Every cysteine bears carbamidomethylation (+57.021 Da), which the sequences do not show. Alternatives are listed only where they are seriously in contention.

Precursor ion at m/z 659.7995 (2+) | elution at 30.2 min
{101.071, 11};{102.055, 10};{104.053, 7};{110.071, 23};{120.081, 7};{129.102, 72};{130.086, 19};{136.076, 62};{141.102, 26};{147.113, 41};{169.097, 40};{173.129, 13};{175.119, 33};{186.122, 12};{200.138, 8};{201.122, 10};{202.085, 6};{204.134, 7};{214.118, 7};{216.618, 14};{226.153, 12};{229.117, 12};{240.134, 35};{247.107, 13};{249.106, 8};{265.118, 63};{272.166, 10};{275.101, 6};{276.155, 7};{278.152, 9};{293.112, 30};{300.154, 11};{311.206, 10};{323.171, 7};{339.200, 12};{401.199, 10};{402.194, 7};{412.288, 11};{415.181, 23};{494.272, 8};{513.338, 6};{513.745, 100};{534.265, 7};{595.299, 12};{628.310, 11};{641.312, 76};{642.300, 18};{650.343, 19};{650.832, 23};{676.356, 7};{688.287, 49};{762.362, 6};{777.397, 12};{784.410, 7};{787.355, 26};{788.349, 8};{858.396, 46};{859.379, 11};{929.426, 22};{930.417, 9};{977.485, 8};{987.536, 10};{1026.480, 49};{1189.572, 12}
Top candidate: YEPAAVSEH[+15.9949]GDK
Estimated probability: 70%
Not ruled out: something else, 30%
Precursor neutral mass: 1317.584 Da
Peaks accounted for:
y1+	147.113
y6+	688.287
y7+	787.355
y8+	858.396
y9+	929.426
y10+	1026.480
y10++	513.745
b2+	293.112
y1-H2O+	129.102
y1-NH3+	130.086
b2-H2O+	275.101
a2+	265.118
int(PA-CO)	141.102
int(PA)	169.097
int(PAA)	240.134
int(PAAV)	339.200
imm E	102.055
imm H	110.071
imm Y	136.076

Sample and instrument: The sample was taken from Mus musculus. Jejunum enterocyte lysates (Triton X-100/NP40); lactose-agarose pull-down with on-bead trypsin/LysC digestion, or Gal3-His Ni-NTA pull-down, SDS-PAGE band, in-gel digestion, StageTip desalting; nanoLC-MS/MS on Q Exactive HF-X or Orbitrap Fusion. enzyme=trypsin. The spectra were recorded with HCD fragmentation.